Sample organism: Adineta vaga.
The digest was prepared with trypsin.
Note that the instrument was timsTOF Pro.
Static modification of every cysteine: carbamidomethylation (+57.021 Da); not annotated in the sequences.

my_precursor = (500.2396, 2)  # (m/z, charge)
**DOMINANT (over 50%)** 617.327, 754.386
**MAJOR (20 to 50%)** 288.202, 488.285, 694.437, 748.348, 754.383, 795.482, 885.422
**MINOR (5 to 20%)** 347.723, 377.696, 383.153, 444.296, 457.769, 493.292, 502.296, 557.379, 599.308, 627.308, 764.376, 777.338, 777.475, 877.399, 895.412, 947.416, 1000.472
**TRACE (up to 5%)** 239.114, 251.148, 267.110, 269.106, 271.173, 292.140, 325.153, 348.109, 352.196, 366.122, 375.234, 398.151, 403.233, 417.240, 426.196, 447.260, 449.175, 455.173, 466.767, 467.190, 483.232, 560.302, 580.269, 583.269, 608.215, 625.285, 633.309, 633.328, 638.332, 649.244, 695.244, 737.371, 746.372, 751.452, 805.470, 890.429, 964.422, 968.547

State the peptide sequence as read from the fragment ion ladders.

Converting the precursor at m/z 500.2396 (2+) to neutral mass gives 998.465 Da.

The y series goes from the C-terminus, and its starting value is water plus a proton (19.018):
y2 288.202: +269.184 = a gap (could be L/I + R, in either order)
y3 417.240: +129.038 = E
y4 488.285: +71.045 = A
y5 617.327: +129.042 = E
y6 754.383: +137.056 = H
y7 885.422: +131.039 = M
From the last y ion to the intact peptide (MH+): 114.05 = N

Combined: NMHEAE{269.184}. These steps give only the mass of each gap.

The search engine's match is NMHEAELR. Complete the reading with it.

LR weighs 269.185, for the gap of 269.184.
Calculated mass 998.460 Da; observed 998.465 Da.

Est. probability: 99%
Explained peaks:
239.114 → internal HE-28
267.110 → internal HE
269.106 → internal MH
271.173 → y(2)-17
288.202 → y(2)
366.122 → b(3)-17
377.696 → y(6)(2+)
383.153 → b(3)
398.151 → internal MHE
417.240 → y(3)
467.190 → internal HEAE
488.285 → y(4)
599.308 → y(5)-18
617.327 → y(5)
695.244 → b(6)-17
737.371 → y(6)-17
754.383 → y(6)
885.422 → y(7)